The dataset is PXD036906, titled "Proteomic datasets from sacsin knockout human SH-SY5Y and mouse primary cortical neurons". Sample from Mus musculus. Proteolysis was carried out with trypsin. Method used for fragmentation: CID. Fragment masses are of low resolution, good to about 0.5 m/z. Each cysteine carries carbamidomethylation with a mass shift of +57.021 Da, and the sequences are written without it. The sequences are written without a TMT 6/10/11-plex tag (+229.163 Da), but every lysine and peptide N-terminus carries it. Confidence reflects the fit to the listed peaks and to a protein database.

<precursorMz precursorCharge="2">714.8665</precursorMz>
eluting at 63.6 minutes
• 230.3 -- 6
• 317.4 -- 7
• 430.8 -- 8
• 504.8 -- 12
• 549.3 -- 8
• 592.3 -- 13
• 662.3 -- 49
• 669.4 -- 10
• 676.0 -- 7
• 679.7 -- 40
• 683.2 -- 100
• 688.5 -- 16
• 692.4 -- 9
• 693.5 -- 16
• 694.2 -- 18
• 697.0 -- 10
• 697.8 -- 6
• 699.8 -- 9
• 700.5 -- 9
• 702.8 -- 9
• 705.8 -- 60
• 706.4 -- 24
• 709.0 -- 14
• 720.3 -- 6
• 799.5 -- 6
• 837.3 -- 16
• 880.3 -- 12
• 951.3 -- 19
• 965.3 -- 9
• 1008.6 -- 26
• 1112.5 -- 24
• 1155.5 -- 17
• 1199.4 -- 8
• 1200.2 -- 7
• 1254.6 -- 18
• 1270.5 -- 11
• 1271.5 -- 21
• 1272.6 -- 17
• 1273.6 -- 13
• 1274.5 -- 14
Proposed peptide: SFQQCAGFVR
Certainty: 99%
Competing matches: nothing close
Formula: C60[13C]4H98N17[15N]O17S | Error: +0.1 ppm | Explained intensity: 34% | Backbone bonds with an ion: 9 of 9 | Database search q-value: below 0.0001 | Protein's organism: Mus musculus | Stretches of unproven order: none
Interpreted peaks:
• 230.3 -- 6 unknown
• 317.4 -- 7 unknown
• 430.8 -- 8 unknown
• 504.8 -- 12 unknown
• 549.3 -- 8 y5
• 592.3 -- 13 b3
• 662.3 -- 49 unknown
• 669.4 -- 10 unknown
• 676.0 -- 7 unknown
• 679.7 -- 40 unknown
• 683.2 -- 100 unknown
• 688.5 -- 16 unknown
• 692.4 -- 9 a4
• 693.5 -- 16 unknown
• 694.2 -- 18 unknown
• 697.0 -- 10 unknown
• 697.8 -- 6 unknown
• 699.8 -- 9 unknown
• 700.5 -- 9 unknown
• 702.8 -- 9 unknown
• 705.8 -- 60 precursor-H2O²⁺
• 706.4 -- 24 unknown
• 709.0 -- 14 unknown
• 720.3 -- 6 b4
• 799.5 -- 6 unknown
• 837.3 -- 16 y7
• 880.3 -- 12 b5
• 951.3 -- 19 b6
• 965.3 -- 9 y8
• 1008.6 -- 26 b7
• 1112.5 -- 24 y9
• 1155.5 -- 17 b8
• 1199.4 -- 8 unknown
• 1200.2 -- 7 unknown
• 1254.6 -- 18 b9
• 1270.5 -- 11 unknown
• 1271.5 -- 21 unknown
• 1272.6 -- 17 unknown
• 1273.6 -- 13 unknown
• 1274.5 -- 14 unknown